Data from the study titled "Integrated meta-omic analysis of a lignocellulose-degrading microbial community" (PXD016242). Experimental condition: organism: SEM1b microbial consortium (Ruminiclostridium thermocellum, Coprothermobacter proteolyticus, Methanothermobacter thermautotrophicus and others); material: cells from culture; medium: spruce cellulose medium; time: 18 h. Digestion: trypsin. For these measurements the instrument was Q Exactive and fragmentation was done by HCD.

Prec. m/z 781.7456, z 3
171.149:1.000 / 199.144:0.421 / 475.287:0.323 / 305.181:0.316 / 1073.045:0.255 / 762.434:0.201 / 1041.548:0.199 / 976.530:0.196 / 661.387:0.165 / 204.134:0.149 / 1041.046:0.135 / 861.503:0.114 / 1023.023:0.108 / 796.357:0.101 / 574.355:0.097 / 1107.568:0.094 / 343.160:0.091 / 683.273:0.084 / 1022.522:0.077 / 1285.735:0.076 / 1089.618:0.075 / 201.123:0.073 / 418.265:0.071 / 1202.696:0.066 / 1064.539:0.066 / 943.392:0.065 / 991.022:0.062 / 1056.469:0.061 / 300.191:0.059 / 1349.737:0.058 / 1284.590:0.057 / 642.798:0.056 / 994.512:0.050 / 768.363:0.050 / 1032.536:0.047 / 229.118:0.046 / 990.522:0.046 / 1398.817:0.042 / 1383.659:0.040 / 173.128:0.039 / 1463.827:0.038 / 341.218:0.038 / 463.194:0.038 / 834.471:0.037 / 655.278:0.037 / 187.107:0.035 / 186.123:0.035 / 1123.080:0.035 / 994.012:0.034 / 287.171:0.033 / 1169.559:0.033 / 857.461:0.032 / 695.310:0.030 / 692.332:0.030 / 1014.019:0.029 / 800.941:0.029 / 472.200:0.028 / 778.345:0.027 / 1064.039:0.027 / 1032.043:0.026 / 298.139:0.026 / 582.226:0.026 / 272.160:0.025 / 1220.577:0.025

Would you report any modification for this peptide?
Yep: oxidation on M11.

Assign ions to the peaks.
204.134,y2 +GK
305.181,y3 +T
418.265,y4 +L
475.287,y5 +G
574.355,y6 +V
661.387,y7 +S
762.434,y8 +T
861.503,y9 +V
976.530,y10 +D
1089.618,y11 +L
1202.696,y12 +L
1349.737,y13 +M[+15.9949]
857.461,y16^2 +NHL
994.012,y19^2 +GTD
1022.522,y20^2 +G
1073.045,y21^2 +T
199.144,b2 +VV
300.191,b3 +T
186.123,y2-H2O
187.107,y2-NH3
287.171,y3-H2O
201.123,y4-NH3^2
1285.735,y13-CH4SO
1398.817,y14-CH4SO
990.522,y20-CH4SO^2
1041.046,y21-CH4SO^2
1064.039,y21-H2O^2
1064.539,y21-NH3^2
171.149,a2
229.118,internal LD
272.160,internal GLT
991.022,y20-CH4SO^2+i
994.512,y19^2+i
1023.023,y20^2+i
1041.548,y21-CH4SO^2+i

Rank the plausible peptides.
* VVTGGTDNHLM[+15.9949]LLDVTSVGLTGK, probability 99%

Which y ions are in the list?
y2, y3, y4, y5, y6, y7, y8, y9, y10, y11, y12, y13, y16, y19, y20 and y21.